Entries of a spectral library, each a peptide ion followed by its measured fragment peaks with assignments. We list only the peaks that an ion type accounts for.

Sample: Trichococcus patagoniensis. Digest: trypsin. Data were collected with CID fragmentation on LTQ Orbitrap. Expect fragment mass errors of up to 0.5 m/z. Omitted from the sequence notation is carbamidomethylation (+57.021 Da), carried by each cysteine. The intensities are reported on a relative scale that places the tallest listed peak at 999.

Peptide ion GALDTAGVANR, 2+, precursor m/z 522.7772
175.31	121	y1
360.39	160	y3
511.35	275	b6-H2O
513.57	999	p-H2O 2+
516.31	427	y5
586.39	350	b7
667.27	268	b8-H2O
688.28	287	y7
Confidence: firm

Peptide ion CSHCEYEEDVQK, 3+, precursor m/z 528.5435
367.27	126	b3-H2O
419.24	265	b6 2+
483.81	113	b7 2+
489.24	263	y4
520.12	138	y8 2+
548.27	288	b8 2+
618.38	999	y5
646.55	683	b10-H2O 2+
655.21	303	b10 2+
674.09	144	b5
Confidence: firm

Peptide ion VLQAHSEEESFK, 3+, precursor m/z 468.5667
496.86	20	y8 2+
523.29	20	y9-H2O 2+
532.28	123	y9 2+ or b5-NH3
587.46	475	y10-H2O 2+
596.30	999	y10 2+
644.01	26	y11-H2O 2+
652.67	338	y11 2+
Confidence: firm

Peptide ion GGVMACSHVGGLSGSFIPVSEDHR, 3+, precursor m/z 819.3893
312.25	87	y2
420.34	106	y7 2+
643.33	44	y5
679.24	90	b15 2+
742.30	29	y6
744.25	218	b16-H2O 2+ or b16-NH3 2+
751.05	47	y14 2+
752.62	157	b16 2+
779.32	81	y15 2+
809.49	177	b17 2+
839.35	999	y7
840.37	299	y7 iso1
952.45	83	y8
953.50	49	y8 iso1
1021.16	103	y19 2+
1122.28	76	y21 2+
1504.55	32	b16
Confidence: firm

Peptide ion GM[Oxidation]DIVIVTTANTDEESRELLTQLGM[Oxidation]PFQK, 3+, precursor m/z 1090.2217
723.06	81	y6
1037.11	139	b19-H2O 2+
1065.33	81	y9 or y28-H2O 3+
1069.85	94	y18 2+
1127.03	91	y19 2+
1152.80	381	b21 2+
1161.99	289	y20 2+
1178.56	59	y10
1212.67	53	y21 2+
1216.96	382	b22 2+
1262.89	350	y22 2+
1264.76	305	b23-H2O 2+
1273.57	237	b23 2+ or y11-H2O
1312.38	999	y23 2+
1369.01	329	y24 2+
1375.22	727	b25 2+
1418.50	257	y25 2+
1475.39	198	y26 2+
1497.59	70	b27 2+
1561.84	286	b28 2+
Confidence: firm